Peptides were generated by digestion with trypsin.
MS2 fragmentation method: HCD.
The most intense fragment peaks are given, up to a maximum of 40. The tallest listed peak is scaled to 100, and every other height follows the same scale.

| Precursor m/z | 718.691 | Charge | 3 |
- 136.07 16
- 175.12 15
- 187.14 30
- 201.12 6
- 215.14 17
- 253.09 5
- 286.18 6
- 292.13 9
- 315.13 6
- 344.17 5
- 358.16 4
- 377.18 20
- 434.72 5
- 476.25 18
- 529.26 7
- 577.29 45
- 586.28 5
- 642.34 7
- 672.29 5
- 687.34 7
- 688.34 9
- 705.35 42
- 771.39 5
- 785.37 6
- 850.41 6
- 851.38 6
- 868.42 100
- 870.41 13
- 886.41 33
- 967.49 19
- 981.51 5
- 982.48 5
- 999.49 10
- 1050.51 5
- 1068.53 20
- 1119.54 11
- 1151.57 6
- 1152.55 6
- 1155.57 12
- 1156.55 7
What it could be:
  TLAQDLEDLSTVYQTVSDR, confident
PTMs: none
Elemental formula: C91H148N24O36
Calculated monoisotopic mass: 2153.0488 Da
Bonds covered: 15 of 18
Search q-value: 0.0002
Precursor neutral mass: 2153.051 Da
Residues the ladder does not order: T1-L2, Q4-D5, S17-D18
Fragment matches:
* 175.12 = y1
* 377.18 = y3
* 476.25 = y4
* 577.29 = y5
* 705.35 = y6
* 868.42 = y7
* 434.72 = y7^2+
* 967.49 = y8
* 1068.53 = y9
* 1155.57 = y10
* 215.14 = b2
* 286.18 = b3
* 529.26 = b5
* 642.34 = b6
* 771.39 = b7
* 886.41 = b8
* 999.49 = b9
* 687.34 = y6-H2O
* 344.17 = y6-H2O^2+
* 850.41 = y7-H2O
* 851.38 = y7-NH3
* 1050.51 = y9-H2O
* 982.48 = b9-NH3
* 187.14 = a2
* 201.12 = int LS
* 292.13 = int YQ
* 315.13 = int AQD
* 358.16 = int DLE
* 136.07 = imm(Y)